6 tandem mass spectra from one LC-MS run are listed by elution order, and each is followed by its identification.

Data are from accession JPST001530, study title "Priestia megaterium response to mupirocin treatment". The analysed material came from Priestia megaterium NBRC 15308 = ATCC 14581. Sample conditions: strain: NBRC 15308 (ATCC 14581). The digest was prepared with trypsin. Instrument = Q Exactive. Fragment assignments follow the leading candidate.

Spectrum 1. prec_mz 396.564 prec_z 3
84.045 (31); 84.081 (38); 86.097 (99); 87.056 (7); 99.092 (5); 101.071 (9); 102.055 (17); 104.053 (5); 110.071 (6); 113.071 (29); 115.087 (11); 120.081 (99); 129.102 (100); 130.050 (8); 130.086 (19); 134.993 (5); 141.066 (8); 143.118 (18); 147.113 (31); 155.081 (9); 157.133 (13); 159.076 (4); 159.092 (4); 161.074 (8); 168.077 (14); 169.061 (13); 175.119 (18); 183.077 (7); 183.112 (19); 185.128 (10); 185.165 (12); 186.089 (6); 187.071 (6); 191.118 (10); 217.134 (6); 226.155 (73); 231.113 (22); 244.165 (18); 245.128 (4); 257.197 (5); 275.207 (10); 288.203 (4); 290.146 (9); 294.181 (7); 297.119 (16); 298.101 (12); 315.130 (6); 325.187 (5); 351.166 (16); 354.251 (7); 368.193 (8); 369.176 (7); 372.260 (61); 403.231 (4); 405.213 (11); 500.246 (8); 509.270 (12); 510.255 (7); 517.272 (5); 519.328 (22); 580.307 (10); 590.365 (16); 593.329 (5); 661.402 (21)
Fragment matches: 84.045 = Imm-E-H2O | 84.081 = Imm-K-NH3 | 86.097 = Imm-L/I | 101.071 = a1 | 102.055 = Imm-E | 120.081 = Imm-F | 129.102 = y1-H2O | 130.086 = y1-NH3 | 147.113 = y1 | 157.133 = int LA-CO | 159.076 = int GE-CO | 168.077 = b2-H2O | 169.061 = b2-NH3 | 185.128 = int LA | 186.089 = b2 | 187.071 = int GE | 217.134 = int FP-CO | 226.155 = int PK | 245.128 = int FP | 257.197 = y2-H2O | 275.207 = y2 | 297.119 = b3-H2O | 298.101 = b3-NH3 | 315.130 = b3 | 354.251 = y3-H2O | 372.260 = y3 | 403.231 = int LAAF | 509.270 = b5-H2O | 510.255 = b5-NH3 | 519.328 = y4 | 580.307 = b6-H2O | 590.365 = y5 | 661.402 = y6
Possible sequences:
1. QGEVLAAFPKK [0.99]

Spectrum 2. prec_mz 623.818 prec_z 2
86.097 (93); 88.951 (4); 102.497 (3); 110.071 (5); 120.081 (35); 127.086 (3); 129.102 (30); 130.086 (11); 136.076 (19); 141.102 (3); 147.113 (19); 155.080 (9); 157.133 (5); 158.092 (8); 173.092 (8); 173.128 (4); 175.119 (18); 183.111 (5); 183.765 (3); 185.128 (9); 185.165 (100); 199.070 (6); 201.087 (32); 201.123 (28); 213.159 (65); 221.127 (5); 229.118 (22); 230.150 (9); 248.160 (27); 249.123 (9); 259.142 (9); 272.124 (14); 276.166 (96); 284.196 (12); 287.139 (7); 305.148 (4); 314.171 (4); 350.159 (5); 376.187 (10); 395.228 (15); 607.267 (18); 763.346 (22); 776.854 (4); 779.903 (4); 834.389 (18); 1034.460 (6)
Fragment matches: 86.097 = Imm-L/I | 157.133 = int LA-CO | 158.092 = y1-NH3 | 173.092 = int AE-CO | 175.119 = y1 | 185.128 = int LA | 185.165 = a2 | 201.087 = int AE | 213.159 = b2 | 259.142 = y2-NH3 | 272.124 = int AEA | 276.166 = y2 | 284.196 = b3 | 314.171 = int LAE | 395.228 = b4-H2O | 607.267 = y5 | 834.389 = y8
Possible sequences:
1. VLAEAGVSEDTR [0.99]

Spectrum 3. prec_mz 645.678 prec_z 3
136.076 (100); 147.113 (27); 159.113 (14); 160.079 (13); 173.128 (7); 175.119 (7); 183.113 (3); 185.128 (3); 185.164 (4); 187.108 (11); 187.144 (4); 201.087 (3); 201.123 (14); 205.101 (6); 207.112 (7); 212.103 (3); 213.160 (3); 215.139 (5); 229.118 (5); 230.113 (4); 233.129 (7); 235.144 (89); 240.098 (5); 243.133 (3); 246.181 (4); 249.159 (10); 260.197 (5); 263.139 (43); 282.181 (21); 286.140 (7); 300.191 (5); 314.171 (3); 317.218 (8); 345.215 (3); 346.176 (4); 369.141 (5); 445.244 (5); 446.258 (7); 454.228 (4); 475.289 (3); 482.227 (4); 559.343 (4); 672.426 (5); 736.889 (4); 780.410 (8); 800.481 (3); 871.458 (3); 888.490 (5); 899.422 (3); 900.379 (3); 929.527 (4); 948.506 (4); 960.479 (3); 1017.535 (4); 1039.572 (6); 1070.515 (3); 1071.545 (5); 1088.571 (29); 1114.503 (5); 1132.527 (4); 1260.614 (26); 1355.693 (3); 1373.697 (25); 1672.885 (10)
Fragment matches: 136.076 = Imm-Y | 147.113 = y1 | 159.113 = int SV-CO | 173.128 = int IS-CO | 183.113 = int IS-H2O | 185.164 = int VL-CO | 187.108 = int SV | 187.144 = int TL-CO | 201.087 = int AE | 201.123 = int IS | 213.160 = int VL | 215.139 = int TL | 235.144 = a2 | 260.197 = y2 | 263.139 = b2 | 282.181 = int ISV-H2O | 286.140 = int LGD | 300.191 = int ISV | 445.244 = b4-H2O | 475.289 = y4 | 736.889 = y13^2 | 780.410 = y14^2 | 871.458 = y7-NH3 | 888.490 = y7 | 1017.535 = y8 | 1071.545 = y9-NH3 | 1088.571 = y9 | 1260.614 = y11 | 1355.693 = y12-H2O | 1373.697 = y12 | 1672.885 = y15
Possible sequences:
1. VYISVLGDAEQRENTLK [0.99]

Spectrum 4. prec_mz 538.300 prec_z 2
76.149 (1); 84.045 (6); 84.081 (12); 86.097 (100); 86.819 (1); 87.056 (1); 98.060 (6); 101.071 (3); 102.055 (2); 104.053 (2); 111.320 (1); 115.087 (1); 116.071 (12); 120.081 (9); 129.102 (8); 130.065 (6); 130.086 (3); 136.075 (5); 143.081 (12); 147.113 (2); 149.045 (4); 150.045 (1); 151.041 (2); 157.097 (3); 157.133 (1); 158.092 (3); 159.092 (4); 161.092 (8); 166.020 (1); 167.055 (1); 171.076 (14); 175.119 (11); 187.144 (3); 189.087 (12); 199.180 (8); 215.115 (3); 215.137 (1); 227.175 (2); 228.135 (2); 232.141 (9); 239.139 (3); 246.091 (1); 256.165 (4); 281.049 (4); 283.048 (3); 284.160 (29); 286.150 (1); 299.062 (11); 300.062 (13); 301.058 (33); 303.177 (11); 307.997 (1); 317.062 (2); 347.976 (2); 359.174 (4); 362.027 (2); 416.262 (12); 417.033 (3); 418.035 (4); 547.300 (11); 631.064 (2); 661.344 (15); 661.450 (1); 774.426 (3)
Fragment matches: 86.097 = Imm-L/I | 87.056 = Imm-N | 104.053 = Imm-M | 158.092 = y1-NH3 | 161.092 = a2 | 171.076 = b2-H2O | 175.119 = y1 | 187.144 = int TL-CO | 189.087 = b2 | 199.180 = int LL-CO | 215.115 = y2-NH3 | 215.137 = int TL | 227.175 = int LL | 228.135 = int LN | 232.141 = y2 | 246.091 = int NM | 284.160 = b3-H2O | 286.150 = y3-NH3 | 303.177 = y3 | 359.174 = int LNM | 416.262 = y4 | 547.300 = y5 | 661.344 = y6 | 774.426 = y7
Possible sequences:
1. STLLNMIAGR [0.99]

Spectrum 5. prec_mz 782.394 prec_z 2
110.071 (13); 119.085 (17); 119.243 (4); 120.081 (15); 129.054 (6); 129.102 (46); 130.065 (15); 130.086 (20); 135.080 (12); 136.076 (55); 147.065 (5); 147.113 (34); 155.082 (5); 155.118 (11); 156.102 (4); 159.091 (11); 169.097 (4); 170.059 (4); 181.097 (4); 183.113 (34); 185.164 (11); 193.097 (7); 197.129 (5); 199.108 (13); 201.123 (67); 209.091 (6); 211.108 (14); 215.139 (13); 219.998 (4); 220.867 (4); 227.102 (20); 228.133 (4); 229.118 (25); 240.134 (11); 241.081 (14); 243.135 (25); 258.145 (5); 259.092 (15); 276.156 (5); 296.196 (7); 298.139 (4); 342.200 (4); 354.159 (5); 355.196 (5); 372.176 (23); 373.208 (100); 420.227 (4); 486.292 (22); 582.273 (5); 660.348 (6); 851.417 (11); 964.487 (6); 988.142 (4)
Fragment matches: 129.102 = y1-H2O | 130.086 = y1-NH3 | 136.076 = Imm-Y | 147.113 = y1 | 199.108 = int PE-CO | 201.123 = a2 | 209.091 = int PE-H2O | 211.108 = b2-H2O | 215.139 = int IE-CO | 227.102 = int PE | 229.118 = b2 | 241.081 = int EE-H2O | 243.135 = int IE | 258.145 = y2-H2O | 259.092 = int EE | 276.156 = y2 | 342.200 = b3 | 355.196 = y3-H2O | 372.176 = int IEE | 373.208 = y3 | 486.292 = y4 | 582.273 = b5-H2O | 851.417 = y7
Possible sequences:
1. EVIEEIYSDIPEK [0.99]

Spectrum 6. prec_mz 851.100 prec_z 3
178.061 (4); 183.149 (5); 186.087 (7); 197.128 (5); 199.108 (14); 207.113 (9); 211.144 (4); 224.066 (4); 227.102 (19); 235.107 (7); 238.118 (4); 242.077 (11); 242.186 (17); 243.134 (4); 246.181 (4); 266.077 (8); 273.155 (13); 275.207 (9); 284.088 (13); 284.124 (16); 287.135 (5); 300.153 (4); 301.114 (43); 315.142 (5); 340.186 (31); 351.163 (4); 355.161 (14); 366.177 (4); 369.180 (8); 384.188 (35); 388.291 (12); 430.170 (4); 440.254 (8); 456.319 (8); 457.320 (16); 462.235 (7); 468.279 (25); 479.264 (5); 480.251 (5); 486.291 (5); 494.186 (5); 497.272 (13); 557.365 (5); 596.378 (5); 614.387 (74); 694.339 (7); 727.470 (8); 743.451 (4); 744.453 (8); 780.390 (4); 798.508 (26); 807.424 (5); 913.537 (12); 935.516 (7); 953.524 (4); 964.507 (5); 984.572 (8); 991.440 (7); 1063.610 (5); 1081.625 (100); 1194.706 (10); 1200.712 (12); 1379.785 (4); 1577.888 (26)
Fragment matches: 183.149 = int LP-CO | 186.087 = int GQ | 199.108 = int PT | 211.144 = int LP | 227.102 = int PE | 242.186 = int LK | 243.134 = int EL | 275.207 = y2 | 284.088 = b3-NH3 | 284.124 = int PAD | 287.135 = int TGQ | 300.153 = int GEL | 301.114 = b3 | 315.142 = int WAG | 340.186 = int LPE | 355.161 = int PADA | 384.188 = int PTGQ | 388.291 = y3 | 430.170 = int DWAG | 468.279 = int PELK | 497.272 = int PTGQL | 596.378 = y5-H2O | 614.387 = y5 | 727.470 = y6 | 798.508 = y7 | 913.537 = y8 | 984.572 = y9 | 1063.610 = y10-H2O | 1081.625 = y10 | 1194.706 = y11 | 1379.785 = y13 | 1577.888 = y15
Possible sequences:
1. NGELDWAGMPTGQLPADALPELKK [0.99]